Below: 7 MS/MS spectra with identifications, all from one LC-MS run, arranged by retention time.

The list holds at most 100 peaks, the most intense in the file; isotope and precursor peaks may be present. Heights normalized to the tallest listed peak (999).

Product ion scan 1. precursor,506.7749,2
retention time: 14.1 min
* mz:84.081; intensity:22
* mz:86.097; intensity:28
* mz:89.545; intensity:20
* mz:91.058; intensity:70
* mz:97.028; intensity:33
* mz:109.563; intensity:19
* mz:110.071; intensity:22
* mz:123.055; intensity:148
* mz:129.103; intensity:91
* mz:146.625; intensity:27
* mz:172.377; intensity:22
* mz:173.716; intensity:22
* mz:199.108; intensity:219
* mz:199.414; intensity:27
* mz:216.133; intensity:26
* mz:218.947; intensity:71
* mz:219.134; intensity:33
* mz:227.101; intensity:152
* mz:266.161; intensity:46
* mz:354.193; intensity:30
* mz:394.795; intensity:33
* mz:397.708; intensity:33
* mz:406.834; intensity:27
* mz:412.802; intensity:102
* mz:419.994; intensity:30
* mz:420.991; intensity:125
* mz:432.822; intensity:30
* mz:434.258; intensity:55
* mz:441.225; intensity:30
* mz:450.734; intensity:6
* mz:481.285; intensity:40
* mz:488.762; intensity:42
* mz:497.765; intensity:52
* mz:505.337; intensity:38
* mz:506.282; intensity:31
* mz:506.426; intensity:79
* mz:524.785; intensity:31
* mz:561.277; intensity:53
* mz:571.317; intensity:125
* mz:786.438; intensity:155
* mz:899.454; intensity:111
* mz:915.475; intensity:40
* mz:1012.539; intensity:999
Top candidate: PESKHKSSL
Probability correct: 99%
Molecular formula: C43H73N13O15
Theoretical neutral mass: 1011.5349 Da
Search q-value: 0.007
Precursor neutral mass: 1011.535 Da
Order not fixed by the main ion series: S3-K4
Fragment annotation:
- y2, 219.134
- y4, 434.258
- y5, 571.317
- y7, 786.438
- y8, 915.475
- b2, 227.101
- b6^2, 354.193
- b7^2, 397.708
- b8^2, 441.225
- b5-H2O, 561.277
- a2, 199.108
- prec-H2O^2, 497.765
- prec, 1012.539
- internal-SKHK, 481.285
- K-NH3 immonium, 84.081
- L/I immonium, 86.097
- H immonium, 110.071

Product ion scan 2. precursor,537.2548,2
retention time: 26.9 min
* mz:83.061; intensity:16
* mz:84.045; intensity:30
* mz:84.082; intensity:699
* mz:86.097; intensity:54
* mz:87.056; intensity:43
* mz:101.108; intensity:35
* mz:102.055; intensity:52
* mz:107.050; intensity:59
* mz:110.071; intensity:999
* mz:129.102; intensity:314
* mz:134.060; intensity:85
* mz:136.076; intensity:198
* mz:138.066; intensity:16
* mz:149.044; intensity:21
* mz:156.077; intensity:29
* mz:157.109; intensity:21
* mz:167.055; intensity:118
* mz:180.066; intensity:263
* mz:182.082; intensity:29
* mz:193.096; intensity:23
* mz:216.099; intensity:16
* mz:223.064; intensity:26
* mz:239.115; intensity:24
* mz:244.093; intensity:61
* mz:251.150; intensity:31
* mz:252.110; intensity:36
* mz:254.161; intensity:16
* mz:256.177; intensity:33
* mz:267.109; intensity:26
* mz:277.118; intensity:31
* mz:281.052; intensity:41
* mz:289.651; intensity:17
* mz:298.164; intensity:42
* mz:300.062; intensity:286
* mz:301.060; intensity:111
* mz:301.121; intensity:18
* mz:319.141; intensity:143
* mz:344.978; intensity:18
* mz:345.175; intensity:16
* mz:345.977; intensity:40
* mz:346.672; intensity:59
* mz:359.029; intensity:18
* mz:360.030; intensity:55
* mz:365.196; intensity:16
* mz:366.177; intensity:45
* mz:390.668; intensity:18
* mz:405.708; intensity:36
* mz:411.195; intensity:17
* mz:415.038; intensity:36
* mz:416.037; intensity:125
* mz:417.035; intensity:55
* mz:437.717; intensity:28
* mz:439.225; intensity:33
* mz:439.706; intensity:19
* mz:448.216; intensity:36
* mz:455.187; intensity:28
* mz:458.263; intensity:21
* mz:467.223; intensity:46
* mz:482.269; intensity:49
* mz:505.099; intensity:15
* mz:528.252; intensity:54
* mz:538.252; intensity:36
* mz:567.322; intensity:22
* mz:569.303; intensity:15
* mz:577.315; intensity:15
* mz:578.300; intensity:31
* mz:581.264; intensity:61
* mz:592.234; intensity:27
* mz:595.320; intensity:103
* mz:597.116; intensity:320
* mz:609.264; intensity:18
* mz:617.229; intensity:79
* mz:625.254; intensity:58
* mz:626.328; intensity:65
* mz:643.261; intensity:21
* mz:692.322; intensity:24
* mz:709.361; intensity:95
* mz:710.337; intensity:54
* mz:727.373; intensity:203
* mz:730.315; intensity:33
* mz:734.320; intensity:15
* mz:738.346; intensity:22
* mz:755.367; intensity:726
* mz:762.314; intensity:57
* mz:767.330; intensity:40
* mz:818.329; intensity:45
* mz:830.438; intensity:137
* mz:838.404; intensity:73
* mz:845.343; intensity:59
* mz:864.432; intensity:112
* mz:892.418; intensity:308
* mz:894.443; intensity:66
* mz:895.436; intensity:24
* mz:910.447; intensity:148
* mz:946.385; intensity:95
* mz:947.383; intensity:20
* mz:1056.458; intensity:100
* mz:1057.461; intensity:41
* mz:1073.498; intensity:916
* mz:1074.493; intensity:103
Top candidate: RVPESGEHY
Probability correct: 99%
Molecular formula: C46H68N14O16
Theoretical neutral mass: 1072.4938 Da
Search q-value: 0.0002
Precursor neutral mass: 1072.495 Da
Order not fixed by the main ion series: R1-V2, P3-E4
Fragment annotation:
- y1, 182.082
- y2, 319.141
- y5, 592.234
- y7, 818.329
- b2, 256.177
- b4, 482.269
- b5, 569.303
- b6, 626.328
- b7, 755.367
- b8, 892.418
- b7-NH3, 738.346
- b8-H2O^2, 437.717
- a7, 727.373
- a8, 864.432
- prec-H2O^2, 528.252
- prec, 1073.498
- E-H2O immonium, 84.045
- E immonium, 102.055
- H immonium, 110.071
- Y immonium, 136.076
- prec M+1, 1074.493

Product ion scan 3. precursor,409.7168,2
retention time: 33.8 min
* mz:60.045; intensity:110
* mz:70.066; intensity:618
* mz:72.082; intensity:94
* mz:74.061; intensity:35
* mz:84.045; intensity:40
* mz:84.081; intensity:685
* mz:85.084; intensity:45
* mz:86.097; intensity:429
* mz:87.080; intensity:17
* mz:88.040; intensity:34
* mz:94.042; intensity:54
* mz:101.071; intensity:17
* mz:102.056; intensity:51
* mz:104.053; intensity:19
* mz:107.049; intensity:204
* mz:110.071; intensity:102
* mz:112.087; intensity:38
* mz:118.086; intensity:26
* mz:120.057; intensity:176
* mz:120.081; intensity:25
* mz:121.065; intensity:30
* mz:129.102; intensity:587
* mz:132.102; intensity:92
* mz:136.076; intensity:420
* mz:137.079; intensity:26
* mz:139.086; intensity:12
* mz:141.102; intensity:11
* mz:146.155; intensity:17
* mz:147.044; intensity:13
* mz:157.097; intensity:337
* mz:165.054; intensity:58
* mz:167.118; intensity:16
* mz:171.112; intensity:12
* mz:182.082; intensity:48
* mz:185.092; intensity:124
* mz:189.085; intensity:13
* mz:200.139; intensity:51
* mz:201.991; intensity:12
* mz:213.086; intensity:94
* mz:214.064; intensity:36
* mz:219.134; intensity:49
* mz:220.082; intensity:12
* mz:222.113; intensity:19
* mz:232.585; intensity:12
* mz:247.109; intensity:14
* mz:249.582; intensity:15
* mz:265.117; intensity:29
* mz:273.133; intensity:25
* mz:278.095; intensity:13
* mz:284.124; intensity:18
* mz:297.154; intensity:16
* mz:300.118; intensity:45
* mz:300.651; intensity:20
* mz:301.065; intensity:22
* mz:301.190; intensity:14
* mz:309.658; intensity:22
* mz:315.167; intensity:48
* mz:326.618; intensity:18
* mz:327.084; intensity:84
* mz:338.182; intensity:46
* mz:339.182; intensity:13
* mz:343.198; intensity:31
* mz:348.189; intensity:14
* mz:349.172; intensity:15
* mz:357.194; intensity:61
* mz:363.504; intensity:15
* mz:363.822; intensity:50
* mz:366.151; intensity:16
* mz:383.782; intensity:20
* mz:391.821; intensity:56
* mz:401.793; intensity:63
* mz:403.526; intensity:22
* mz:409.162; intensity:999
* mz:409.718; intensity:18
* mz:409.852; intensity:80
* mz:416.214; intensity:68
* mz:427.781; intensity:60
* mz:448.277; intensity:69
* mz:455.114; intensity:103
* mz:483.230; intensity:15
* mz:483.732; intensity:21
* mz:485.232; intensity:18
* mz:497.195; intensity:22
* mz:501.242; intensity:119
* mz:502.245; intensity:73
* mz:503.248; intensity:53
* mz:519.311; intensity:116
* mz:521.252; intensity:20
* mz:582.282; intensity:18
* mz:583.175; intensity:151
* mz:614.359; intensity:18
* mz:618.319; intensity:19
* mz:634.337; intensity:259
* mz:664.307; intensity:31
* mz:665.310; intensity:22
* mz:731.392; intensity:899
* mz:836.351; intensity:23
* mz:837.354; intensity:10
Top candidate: SPDAKTSL
Probability correct: 98%
Molecular formula: C34H59N9O14
Theoretical neutral mass: 817.4181 Da
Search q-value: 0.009
Precursor neutral mass: 817.419 Da
Order not fixed by the main ion series: K5-T6
Fragment annotation:
- y1, 132.102
- y2, 219.134
- y4, 448.277
- y5, 519.311
- y6, 634.337
- y7, 731.392
- b2, 185.092
- b3, 300.118
- b6^2, 300.651
- y7-H2O^2, 357.194
- b6-H2O, 582.282
- a1, 60.045
- a2, 157.097
- prec^2, 409.718
- internal-TS, 189.085
- internal-AK, 200.139
- internal-PD, 213.086
- internal-PDA, 284.124
- internal-DAK, 315.167
- internal-DAKT, 416.214
- P immonium, 70.066
- T immonium, 74.061
- K-NH3 immonium, 84.081
- L/I immonium, 86.097
- D immonium, 88.040
- K-NH3 immonium M+1, 85.084

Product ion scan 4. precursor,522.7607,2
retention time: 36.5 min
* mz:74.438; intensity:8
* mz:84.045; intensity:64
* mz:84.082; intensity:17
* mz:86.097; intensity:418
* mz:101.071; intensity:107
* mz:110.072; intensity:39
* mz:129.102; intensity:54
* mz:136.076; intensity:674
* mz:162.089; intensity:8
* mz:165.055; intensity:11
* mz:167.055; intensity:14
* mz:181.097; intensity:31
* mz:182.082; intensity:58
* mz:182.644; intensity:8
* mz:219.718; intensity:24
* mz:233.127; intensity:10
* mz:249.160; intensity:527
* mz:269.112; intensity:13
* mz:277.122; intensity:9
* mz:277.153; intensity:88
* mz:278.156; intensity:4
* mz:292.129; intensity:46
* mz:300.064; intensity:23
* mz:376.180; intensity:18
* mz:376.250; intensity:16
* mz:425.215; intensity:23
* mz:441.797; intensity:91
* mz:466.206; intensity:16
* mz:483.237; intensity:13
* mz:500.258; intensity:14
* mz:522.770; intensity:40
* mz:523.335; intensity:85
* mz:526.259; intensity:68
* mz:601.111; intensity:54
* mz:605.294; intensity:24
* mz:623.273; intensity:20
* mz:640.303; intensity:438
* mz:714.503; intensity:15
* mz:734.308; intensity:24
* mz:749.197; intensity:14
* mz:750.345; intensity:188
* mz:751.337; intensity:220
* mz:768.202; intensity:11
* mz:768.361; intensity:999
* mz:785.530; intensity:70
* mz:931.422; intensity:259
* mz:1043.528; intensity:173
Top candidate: LYQNTRSY
Probability correct: 99%
Molecular formula: C46H69N13O15
Theoretical neutral mass: 1043.5036 Da
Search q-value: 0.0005
Precursor neutral mass: 1043.507 Da
Order not fixed by the main ion series: none
Fragment annotation:
- y1, 182.082
- y2, 269.112
- y3, 425.215
- y4, 526.259
- y5, 640.303
- y6, 768.361
- y7, 931.422
- b2, 277.153
- y5-NH3, 623.273
- y6-H2O, 750.345
- y6-NH3, 751.337
- a2, 249.160
- internal-YQ, 292.129
- internal-QNTR, 500.258
- Q-NH3 immonium, 84.045
- L/I immonium, 86.097
- Q immonium, 101.071
- Y immonium, 136.076
- b2 M+1, 278.156

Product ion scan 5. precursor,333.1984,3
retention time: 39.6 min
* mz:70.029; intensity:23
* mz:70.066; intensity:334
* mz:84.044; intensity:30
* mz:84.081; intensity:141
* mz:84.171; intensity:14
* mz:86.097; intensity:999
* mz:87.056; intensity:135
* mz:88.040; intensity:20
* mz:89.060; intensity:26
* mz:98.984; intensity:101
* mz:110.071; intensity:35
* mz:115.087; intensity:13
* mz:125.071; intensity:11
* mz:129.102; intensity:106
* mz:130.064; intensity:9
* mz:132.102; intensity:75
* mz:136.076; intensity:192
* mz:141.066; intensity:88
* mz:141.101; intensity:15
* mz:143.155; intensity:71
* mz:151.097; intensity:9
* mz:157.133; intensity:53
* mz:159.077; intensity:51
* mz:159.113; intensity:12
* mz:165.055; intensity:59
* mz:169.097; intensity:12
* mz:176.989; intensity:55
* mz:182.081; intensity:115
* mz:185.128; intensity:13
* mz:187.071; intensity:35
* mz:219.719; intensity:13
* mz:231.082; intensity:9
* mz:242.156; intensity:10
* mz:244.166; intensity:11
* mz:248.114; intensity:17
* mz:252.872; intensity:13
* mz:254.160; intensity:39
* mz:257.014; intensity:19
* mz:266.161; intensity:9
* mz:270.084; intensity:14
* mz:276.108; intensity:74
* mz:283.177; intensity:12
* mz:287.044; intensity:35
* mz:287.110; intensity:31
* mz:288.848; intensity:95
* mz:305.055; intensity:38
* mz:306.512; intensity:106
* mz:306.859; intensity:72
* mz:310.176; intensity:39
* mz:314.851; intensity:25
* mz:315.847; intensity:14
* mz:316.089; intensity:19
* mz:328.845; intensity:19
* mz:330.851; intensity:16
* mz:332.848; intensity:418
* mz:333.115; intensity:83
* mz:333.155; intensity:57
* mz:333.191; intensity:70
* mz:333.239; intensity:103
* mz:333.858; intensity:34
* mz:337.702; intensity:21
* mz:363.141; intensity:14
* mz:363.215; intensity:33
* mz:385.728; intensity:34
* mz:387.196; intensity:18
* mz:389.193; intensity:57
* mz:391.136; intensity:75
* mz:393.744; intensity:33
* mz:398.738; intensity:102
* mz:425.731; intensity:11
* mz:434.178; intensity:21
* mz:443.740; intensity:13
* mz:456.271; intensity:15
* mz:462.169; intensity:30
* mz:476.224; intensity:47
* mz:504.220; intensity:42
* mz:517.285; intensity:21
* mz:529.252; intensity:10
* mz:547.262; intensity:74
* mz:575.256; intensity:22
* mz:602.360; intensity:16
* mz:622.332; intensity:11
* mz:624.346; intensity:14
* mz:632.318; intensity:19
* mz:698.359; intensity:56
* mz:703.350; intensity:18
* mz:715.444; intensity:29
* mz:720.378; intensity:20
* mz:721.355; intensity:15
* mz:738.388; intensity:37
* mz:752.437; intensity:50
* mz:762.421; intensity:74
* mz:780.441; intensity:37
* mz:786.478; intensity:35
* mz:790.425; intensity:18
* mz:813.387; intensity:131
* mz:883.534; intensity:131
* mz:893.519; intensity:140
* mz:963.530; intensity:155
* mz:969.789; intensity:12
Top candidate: NPALRKDAL
Probability correct: 95%
Molecular formula: C43H76N14O13
Theoretical neutral mass: 996.5716 Da
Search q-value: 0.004
Precursor neutral mass: 996.573 Da
Order not fixed by the main ion series: R5-A8
Fragment annotation:
- y1, 132.102
- y5, 602.360
- y6, 715.444
- y7, 786.478
- y7^2, 393.744
- y8, 883.534
- y2-H2O, 185.128
- a1, 87.056
- P immonium, 70.066
- K-NH3 immonium, 84.081
- L/I immonium, 86.097
- D immonium, 88.040

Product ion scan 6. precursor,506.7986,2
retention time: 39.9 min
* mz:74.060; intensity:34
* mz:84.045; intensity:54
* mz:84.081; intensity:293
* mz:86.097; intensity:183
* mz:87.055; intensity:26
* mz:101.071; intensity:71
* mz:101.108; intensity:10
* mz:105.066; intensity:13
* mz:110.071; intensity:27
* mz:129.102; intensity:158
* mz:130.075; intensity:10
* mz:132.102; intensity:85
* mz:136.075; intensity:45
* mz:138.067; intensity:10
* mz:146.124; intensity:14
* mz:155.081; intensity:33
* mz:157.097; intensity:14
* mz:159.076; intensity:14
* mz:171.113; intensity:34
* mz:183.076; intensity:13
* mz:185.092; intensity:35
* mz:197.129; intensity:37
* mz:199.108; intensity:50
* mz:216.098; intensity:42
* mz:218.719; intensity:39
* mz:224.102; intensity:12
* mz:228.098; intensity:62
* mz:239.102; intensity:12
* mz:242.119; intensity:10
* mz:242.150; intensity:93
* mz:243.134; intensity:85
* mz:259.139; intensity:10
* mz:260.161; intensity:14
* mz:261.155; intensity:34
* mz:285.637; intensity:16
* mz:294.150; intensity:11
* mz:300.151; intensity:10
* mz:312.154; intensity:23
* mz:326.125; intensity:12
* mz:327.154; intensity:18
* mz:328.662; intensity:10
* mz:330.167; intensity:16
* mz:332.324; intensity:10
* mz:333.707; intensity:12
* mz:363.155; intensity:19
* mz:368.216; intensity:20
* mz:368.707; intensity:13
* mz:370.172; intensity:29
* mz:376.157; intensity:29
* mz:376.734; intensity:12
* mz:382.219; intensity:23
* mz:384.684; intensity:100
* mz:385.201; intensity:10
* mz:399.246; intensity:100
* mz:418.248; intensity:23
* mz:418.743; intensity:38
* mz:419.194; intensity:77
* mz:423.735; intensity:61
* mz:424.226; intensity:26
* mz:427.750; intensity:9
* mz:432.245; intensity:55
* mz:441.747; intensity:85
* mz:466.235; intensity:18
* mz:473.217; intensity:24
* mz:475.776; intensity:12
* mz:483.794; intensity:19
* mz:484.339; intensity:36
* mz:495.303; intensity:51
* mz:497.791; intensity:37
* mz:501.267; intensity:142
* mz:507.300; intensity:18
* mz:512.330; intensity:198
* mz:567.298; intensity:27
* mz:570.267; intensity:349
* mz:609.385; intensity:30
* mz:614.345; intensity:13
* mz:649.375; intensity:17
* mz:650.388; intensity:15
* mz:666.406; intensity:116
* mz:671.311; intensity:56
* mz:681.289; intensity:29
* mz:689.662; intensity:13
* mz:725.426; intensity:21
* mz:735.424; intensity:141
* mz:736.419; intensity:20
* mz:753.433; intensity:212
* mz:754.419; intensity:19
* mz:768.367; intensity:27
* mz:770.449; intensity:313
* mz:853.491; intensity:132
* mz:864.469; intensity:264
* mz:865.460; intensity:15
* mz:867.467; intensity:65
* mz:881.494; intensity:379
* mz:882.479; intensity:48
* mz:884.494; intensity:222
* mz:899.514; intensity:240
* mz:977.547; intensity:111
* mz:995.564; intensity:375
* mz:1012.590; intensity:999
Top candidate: KNRLPGSQL
Probability correct: 99%
Molecular formula: C43H77N15O13
Theoretical neutral mass: 1011.5825 Da
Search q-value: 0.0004
Precursor neutral mass: 1011.583 Da
Order not fixed by the main ion series: none
Fragment annotation:
- y1, 132.102
- y2, 260.161
- y5, 501.267
- y6, 614.345
- y7, 770.449
- y8, 884.494
- b3, 399.246
- b4, 512.330
- b5, 609.385
- b6, 666.406
- b6^2, 333.707
- b7, 753.433
- b8, 881.494
- y2-H2O, 242.150
- y2-NH3, 243.134
- y3-NH3, 330.167
- y8-NH3, 867.467
- b3-NH3, 382.219
- b4-NH3, 495.303
- b6-NH3, 649.375
- b7-H2O, 735.424
- b7-H2O^2, 368.216
- b7-NH3^2, 368.707
- b8-NH3, 864.469
- b8-H2O^2, 432.245
- a1, 101.108
- prec-H2O^2, 497.791
- prec, 1012.590
- internal-PGSQ, 370.172
- Q-NH3 immonium, 84.045
- K-NH3 immonium, 84.081
- L/I immonium, 86.097
- N immonium, 87.055
- Q immonium, 101.071

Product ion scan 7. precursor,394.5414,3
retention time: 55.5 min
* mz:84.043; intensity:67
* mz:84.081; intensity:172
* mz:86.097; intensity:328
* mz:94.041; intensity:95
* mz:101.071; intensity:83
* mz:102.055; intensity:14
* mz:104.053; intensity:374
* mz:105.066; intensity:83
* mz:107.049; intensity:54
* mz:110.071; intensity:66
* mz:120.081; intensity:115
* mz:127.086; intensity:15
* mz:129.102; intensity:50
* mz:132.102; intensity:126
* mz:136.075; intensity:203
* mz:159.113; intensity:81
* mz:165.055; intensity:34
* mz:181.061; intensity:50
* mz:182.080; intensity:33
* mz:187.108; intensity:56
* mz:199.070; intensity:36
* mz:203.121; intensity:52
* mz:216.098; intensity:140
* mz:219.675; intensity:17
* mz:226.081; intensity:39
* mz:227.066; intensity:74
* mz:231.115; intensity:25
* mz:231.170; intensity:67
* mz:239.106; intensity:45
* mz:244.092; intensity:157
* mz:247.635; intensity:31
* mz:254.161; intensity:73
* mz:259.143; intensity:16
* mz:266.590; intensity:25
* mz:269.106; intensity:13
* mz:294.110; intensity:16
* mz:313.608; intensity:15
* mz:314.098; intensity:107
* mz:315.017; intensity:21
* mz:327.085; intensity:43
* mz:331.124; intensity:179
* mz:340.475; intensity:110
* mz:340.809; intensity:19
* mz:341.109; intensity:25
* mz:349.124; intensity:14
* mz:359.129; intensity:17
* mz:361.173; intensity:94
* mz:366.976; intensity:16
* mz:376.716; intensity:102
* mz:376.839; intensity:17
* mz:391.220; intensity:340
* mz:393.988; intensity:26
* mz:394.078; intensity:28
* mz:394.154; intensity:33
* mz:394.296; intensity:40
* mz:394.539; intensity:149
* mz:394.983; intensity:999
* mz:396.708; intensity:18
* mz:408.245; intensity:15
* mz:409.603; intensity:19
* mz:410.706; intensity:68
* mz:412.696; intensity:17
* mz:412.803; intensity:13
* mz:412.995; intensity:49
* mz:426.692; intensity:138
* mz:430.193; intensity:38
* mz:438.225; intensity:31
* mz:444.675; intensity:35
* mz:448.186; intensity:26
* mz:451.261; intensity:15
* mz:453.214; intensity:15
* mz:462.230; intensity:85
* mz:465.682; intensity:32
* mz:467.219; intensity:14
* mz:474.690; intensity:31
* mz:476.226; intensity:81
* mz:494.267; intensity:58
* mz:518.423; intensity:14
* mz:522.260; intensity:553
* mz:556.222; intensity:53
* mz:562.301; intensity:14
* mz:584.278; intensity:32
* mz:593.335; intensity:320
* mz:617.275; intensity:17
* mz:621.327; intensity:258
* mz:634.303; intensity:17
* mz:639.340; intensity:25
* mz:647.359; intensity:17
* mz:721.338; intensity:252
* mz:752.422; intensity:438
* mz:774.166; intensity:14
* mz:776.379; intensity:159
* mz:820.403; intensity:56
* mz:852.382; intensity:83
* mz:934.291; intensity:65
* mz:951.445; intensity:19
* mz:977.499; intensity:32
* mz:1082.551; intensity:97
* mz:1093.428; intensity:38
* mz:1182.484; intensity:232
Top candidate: VSQDPRHMVL
Probability correct: 98%
Molecular formula: C50H84N16O15S
Theoretical neutral mass: 1180.6023 Da
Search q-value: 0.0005
Precursor neutral mass: 1180.602 Da
Order not fixed by the main ion series: Q3-D4, P5-H7
Fragment annotation:
- y1, 132.102
- y2, 231.170
- y6, 752.422
- y6^2, 376.716
- y9, 1082.551
- b2, 187.108
- b4, 430.193
- b7, 820.403
- b7^2, 410.706
- b8, 951.445
- b8^2, 476.226
- y8-H2O, 977.499
- b8-H2O^2, 467.219
- a2, 159.113
- prec^3, 394.539
- internal-SQD, 331.124
- internal-PRH, 391.220
- internal-PRHM, 522.260
- internal-PRHMV, 621.327
- Q-NH3 immonium, 84.043
- L/I immonium, 86.097
- Q immonium, 101.071
- M immonium, 104.053
- H immonium, 110.071

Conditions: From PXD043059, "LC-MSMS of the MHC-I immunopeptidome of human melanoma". The sample was obtained from Homo sapiens. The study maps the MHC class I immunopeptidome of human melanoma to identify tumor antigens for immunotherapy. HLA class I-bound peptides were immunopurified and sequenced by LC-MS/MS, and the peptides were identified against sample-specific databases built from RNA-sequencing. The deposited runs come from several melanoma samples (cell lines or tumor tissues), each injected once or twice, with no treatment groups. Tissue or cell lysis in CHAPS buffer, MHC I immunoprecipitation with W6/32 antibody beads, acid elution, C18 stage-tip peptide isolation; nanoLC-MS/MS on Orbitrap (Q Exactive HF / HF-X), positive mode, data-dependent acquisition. Digestion enzyme: none used.